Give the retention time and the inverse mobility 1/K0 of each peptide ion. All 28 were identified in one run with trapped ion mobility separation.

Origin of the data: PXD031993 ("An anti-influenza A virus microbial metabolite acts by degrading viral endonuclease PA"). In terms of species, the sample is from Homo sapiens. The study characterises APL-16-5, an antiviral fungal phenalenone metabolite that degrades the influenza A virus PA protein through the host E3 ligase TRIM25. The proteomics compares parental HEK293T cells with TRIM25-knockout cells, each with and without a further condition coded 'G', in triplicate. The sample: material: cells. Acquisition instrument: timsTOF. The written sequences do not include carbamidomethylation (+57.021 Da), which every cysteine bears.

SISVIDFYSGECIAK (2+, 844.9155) RT 65.0 min; 1/K0 = 1.068
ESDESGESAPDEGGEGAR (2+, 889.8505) RT 7.5 min; 1/K0 = 1.044
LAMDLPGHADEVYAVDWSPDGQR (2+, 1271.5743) RT 63.2 min; 1/K0 = 1.318
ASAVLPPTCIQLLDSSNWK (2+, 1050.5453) RT 74.9 min; 1/K0 = 1.232
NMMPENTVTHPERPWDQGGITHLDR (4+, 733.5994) RT 39.4 min; 1/K0 = 0.982
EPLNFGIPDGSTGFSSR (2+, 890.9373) RT 61.0 min; 1/K0 = 1.113
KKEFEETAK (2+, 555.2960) RT 6.4 min; 1/K0 = 0.882
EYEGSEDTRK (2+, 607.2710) RT 6.4 min; 1/K0 = 0.920
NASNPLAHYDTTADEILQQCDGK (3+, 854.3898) RT 52.7 min; 1/K0 = 0.973
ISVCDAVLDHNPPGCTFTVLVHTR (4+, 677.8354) RT 61.8 min; 1/K0 = 0.948
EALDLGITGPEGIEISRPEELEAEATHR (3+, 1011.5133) RT 64.6 min; 1/K0 = 1.119
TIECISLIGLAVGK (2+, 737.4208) RT 75.3 min; 1/K0 = 1.007
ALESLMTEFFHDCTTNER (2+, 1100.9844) RT 75.0 min; 1/K0 = 1.294
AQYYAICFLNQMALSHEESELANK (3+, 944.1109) RT 77.1 min; 1/K0 = 1.071
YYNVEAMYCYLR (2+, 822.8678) RT 65.5 min; 1/K0 = 1.065
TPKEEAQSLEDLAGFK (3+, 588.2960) RT 49.8 min; 1/K0 = 0.816
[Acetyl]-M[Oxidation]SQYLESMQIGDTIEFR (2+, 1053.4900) RT 56.0 min; 1/K0 = 1.200
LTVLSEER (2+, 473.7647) RT 23.7 min; 1/K0 = 0.842
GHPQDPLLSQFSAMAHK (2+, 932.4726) RT 48.0 min; 1/K0 = 1.153
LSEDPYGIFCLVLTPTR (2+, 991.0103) RT 86.7 min; 1/K0 = 1.164
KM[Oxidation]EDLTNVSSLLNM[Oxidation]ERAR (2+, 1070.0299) RT 46.1 min; 1/K0 = 1.205
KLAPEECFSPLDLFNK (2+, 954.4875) RT 70.7 min; 1/K0 = 1.172
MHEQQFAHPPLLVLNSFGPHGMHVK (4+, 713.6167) RT 53.7 min; 1/K0 = 1.002
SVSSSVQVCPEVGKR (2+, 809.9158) RT 19.1 min; 1/K0 = 1.092
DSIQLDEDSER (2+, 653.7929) RT 21.0 min; 1/K0 = 0.949
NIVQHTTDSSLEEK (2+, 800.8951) RT 13.7 min; 1/K0 = 1.083
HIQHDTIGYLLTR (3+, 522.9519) RT 36.4 min; 1/K0 = 0.830
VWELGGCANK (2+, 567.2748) RT 31.0 min; 1/K0 = 0.902